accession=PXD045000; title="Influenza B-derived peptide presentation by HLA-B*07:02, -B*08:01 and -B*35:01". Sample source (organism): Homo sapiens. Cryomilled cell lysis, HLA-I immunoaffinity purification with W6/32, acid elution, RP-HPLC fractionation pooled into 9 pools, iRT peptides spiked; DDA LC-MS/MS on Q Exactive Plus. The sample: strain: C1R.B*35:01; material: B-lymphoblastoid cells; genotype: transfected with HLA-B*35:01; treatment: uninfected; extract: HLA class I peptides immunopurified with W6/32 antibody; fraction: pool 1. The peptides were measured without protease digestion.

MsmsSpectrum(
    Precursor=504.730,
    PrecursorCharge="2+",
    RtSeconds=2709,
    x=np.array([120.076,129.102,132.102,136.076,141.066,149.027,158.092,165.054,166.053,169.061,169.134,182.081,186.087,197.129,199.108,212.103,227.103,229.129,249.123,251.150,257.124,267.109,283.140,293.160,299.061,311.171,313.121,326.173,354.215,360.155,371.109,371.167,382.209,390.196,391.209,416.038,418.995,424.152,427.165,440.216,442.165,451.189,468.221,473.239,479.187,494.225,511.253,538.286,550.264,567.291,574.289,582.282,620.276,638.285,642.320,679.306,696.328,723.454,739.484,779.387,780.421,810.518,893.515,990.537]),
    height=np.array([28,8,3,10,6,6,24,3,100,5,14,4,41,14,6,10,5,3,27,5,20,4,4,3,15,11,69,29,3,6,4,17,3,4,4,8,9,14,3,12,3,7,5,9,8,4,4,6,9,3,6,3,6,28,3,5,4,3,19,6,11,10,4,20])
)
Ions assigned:
y1	166.053
y2	313.121
b2	186.087
PVE internal	326.173
y5	638.285
y2-64	249.123
a2	158.092
b3	257.124
b4	371.167
PV-28 internal	169.134
PV internal	197.129
y3-18	424.152
NPVE internal	440.216
NPV internal	311.171
NP internal	212.103
PVEF internal	473.239
b6-17	550.264
b5-17	451.189
y5-18	620.276
y5-64	574.289
b7-17	679.306
b5	468.221
b2-17	169.061
b7	696.328
ANP internal	283.140
ANPV internal	382.209
b6	567.291
a3	229.129
y3	442.165
Assignment: NAANPVEFM(+15.99) [99%]
PTMs: oxidation on M9
Monoisotopic mass: 1007.4382 Da
Explained intensity: 67%
Species: Homo sapiens
Stretches of unproven order: N1-A2